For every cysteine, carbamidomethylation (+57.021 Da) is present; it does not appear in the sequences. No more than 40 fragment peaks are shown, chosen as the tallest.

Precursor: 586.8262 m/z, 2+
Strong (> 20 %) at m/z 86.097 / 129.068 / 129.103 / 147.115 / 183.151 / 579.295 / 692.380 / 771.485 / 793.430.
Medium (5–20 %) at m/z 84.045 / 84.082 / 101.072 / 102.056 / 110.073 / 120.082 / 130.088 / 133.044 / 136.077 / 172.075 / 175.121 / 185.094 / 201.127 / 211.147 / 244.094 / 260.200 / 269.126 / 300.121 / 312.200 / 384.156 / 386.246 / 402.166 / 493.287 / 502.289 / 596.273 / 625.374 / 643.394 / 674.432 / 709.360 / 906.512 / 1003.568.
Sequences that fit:
* GADGTPPGFLLK (very strong, 99%)
Calculated monoisotopic mass: 1171.6237 Da
Precursor mass error: +12.0 ppm
Share of listed intensity explained: 47%
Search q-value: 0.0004
Protein: Mitochondrial 2-oxoglutarate/malate carrier protein (SLC25A11, Q02978)
Protein's organism: Homo sapiens
Measured neutral mass: 1171.638 Da
Termini: one end was not made by the enzyme
Peak annotations: y7 at 771.485 | imm L/I at 86.097 | b2 at 129.068 | y1 at 147.115 | y1-H2O at 129.103 | a2 at 101.072 | imm F at 120.082 | y6 at 674.432 | imm K-NH3 at 84.082 | b3 at 244.094 | b5-H2O at 384.156 | y7^2 at 386.246 | b7 at 596.273 | y1-NH3 at 130.088 | b5 at 402.166 | int. PPGFLL at 625.374 | y2 at 260.200

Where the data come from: Biological source: Homo sapiens. Sample conditions: strain: HK-2; material: cells. Protein digestion was performed with trypsin. The instrument was Q Exactive, and the fragmentation method was HCD.